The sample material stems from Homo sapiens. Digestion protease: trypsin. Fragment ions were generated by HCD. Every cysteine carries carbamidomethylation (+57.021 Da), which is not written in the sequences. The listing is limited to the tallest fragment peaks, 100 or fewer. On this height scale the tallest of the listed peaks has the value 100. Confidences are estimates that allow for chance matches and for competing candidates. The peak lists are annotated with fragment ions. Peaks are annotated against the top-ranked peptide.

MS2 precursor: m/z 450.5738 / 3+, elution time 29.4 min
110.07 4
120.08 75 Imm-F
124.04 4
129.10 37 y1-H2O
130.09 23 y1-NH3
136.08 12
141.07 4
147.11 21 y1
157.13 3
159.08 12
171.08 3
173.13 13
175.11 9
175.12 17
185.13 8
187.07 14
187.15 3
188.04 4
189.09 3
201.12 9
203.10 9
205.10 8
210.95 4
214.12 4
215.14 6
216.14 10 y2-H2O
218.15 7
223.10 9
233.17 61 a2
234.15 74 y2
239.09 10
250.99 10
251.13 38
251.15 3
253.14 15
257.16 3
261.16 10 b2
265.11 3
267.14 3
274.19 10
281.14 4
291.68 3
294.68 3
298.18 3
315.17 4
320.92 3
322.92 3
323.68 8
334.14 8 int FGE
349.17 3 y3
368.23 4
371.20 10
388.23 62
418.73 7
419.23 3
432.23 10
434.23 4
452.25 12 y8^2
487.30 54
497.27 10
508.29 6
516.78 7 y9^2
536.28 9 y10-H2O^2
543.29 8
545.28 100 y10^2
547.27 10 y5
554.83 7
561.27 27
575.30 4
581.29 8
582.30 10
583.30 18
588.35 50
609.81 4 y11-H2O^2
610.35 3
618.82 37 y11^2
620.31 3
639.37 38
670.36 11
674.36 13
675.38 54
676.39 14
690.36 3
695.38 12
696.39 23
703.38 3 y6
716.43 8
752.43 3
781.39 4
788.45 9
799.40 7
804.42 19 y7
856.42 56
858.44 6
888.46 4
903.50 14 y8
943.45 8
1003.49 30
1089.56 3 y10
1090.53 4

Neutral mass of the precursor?
With 1.00728 as the proton mass, (m/z − 1.00728) × 3 = 1348.700 Da.

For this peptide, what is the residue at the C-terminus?
Lysine, i.e. K.

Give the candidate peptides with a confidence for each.
  LFGEVTRPTN(+0.98)SK	0.99
Likely also present: GM(+15.99)KVELSTVNVR [z=3] - 175.12 y1, 274.19 y2, 388.23 y3, 432.23 b4, 487.30 y4, 561.27 b5, 588.35 y5, 674.36 b6, 675.38 y6